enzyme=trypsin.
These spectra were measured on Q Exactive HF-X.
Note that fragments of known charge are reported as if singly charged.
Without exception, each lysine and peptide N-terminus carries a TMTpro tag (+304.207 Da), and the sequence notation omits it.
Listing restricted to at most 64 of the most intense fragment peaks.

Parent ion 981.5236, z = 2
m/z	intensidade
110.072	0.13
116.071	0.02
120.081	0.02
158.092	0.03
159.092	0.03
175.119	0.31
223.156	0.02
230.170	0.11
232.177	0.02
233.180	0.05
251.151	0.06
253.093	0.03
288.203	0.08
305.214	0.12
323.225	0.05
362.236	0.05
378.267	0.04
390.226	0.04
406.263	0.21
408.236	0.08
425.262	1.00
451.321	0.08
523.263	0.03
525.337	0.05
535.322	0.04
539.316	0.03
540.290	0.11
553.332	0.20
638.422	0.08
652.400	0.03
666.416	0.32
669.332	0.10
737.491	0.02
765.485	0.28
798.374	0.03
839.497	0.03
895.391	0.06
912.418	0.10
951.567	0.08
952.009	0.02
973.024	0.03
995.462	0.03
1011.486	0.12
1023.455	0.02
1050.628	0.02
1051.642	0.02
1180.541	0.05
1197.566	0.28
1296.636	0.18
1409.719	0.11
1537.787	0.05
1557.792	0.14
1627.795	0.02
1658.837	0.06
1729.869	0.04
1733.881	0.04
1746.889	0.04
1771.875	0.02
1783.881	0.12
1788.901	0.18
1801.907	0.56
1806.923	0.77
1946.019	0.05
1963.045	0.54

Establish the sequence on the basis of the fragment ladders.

Precursor neutral mass is 1961.033 Da (m/z 981.5236, charge state 2+).

y series read C-terminus first; origin at water plus a proton (19.018):
y1 175.119: +156.101 = R
y2 288.203: +113.084 = L/I
y3 425.262: +137.059 = H
y4 540.290: +115.028 = D
y5 669.332: +129.042 = E
y6 798.374: +129.042 = E
y7 912.418: +114.044 = N
y8 1011.486: +99.068 = V
y9 1197.566: +186.080 = W
y10 1296.636: +99.070 = V
y11 1409.719: +113.083 = L/I
Interval from the last y ion to the full peptide (MH+): 552.32 = perhaps F + T, after taking off the terminal +304.21 (order unknown)

b fragments, read from the N-terminus, starting with one proton (1.007):
b1 406.263: +405.256 = T with the terminal +304.21
b2 553.332: +147.069 = F
b3 666.416: +113.084 = L/I
b4 765.485: +99.069 = V
b5 951.567: +186.082 = W
b6 1050.628: +99.061 = V
b ion 1537.787: +487.159 = a stretch of undetermined residues
Mass difference, last b ion to MH+ minus H2O: 406.24 = a stretch of undetermined residues

We match the spectrum to TFLVWVNEEDHLR, calculated mass 1961.033 Da. The mass differences alone cannot distinguish L from I.

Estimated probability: 99%
Matched peaks:
110.07,H immonium
120.08,F immonium
158.09,y1-NH3+
159.09,W immonium
175.12,y1+
223.16,int HL-CO
251.15,int HL
253.09,int DH
288.20,y2+
305.21,whole tag
378.27,a1+
406.26,b1+
408.24,y3-NH3+
425.26,y3+
523.26,y4-NH3+
525.34,a2+
535.32,b2-H2O+
540.29,y4+
553.33,b2+
638.42,a3+
666.42,b3+
669.33,y5+
737.49,a4+
765.49,b4+
798.37,y6+
895.39,y7-NH3+
912.42,y7+
951.57,b5+
1011.49,y8+
1050.63,b6+
1180.54,y9-NH3+
1197.57,y9+
1296.64,y10+
1409.72,y11+
1537.79,b10+